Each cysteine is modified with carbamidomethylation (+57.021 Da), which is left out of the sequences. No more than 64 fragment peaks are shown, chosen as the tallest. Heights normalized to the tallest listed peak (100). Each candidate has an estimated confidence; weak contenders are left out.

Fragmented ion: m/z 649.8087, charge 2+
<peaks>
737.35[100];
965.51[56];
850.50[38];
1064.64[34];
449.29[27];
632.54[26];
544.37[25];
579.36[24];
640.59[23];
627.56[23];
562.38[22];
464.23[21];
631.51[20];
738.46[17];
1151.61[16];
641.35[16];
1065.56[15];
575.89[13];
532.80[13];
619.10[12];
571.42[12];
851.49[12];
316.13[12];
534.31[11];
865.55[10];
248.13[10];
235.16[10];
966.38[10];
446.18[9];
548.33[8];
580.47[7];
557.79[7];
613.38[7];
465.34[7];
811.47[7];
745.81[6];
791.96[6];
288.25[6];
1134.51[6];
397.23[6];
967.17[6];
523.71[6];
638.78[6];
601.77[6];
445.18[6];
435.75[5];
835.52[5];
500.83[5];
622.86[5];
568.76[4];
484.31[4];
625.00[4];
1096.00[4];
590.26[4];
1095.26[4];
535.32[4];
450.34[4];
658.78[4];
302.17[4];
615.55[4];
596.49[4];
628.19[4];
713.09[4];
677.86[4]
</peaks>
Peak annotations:
248.13,y2
464.23,y4
579.36,y5
737.35,y7
850.50,y8
965.51,y9
1064.64,y10
532.80,y10(2+)
1151.61,y11
235.16,b2
449.29,b4
562.38,b5
835.52,b8
544.37,b5-H2O
534.31,a5
450.34,b4 isotope
465.34,y4 isotope
580.47,y5 isotope
738.46,y7 isotope
851.49,y8 isotope
966.38,y9 isotope
1065.56,y10 isotope
Putative IDs:
1. FSVDLSADSETK (confident)
Modified residues: none
Formula: C55H87N13O23
Monoisotopic mass: 1297.6038 Da
Matched intensity: 59%
Bonds covered: 8 of 11
Taxon: Acanthamoeba castellanii
Precursor neutral mass: 1297.603 Da

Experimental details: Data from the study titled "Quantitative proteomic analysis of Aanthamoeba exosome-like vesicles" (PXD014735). Species of origin: Acanthamoeba castellanii. The study characterises extracellular vesicles released by the free-living amoeba Acanthamoeba castellanii and tests their effects on host cells. Vesicles purified from culture supernatant were profiled by label-free LC-MS/MS proteomics in a single run. Sample conditions: strain: ATCC 30010; material: extracellular vesicles from culture supernatant; medium: PYG medium (proteose peptone yeast extract glucose); extract: exosome-like vesicle protein, trypsin digest, desalted. The proteins were cleaved with trypsin. Fragmentation by CID; spectra measured on LTQ Orbitrap. Fragment m/z values are accurate only to about 0.5.